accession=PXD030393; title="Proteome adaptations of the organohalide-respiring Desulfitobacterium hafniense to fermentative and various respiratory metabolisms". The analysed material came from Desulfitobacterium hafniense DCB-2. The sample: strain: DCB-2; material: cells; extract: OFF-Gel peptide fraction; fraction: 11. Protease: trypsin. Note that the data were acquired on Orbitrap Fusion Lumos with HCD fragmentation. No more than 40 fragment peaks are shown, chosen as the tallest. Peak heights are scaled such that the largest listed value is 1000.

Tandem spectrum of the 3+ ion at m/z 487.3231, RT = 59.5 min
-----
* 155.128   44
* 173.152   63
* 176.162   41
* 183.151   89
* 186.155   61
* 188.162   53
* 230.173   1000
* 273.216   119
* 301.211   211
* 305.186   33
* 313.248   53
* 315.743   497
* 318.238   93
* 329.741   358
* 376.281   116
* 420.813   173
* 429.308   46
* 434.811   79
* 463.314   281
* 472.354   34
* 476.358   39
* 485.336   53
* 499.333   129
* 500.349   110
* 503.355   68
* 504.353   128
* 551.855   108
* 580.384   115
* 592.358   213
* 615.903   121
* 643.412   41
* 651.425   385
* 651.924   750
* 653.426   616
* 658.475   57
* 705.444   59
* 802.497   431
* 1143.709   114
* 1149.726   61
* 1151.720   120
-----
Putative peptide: (+229.16)-AK(+229.16)PIESK(+229.16)
Est. probability: 0.99
Modified residues: a TMT 6/10/11-plex tag on the N-terminus, a TMT 6/10/11-plex tag on K2 and a TMT 6/10/11-plex tag on K7
Mass error: +6.6 ppm
Share of listed intensity explained: 44%
Bonds covered: 6 of 6
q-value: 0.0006
Taxon: Desulfitobacterium hafniense
Observed mass: 1458.947 Da
Stretches of unproven order: none
Fragment ions: tag ion at 230.173; a1+ at 273.216; b1+ at 301.211; b2++ at 329.741; y1+ at 376.281; b4++ at 434.811; y2+ at 463.314; b5++ at 499.333; y6++ at 580.384; y3+ at 592.358; b2+ at 658.475; y4+ at 705.444; y5+ at 802.497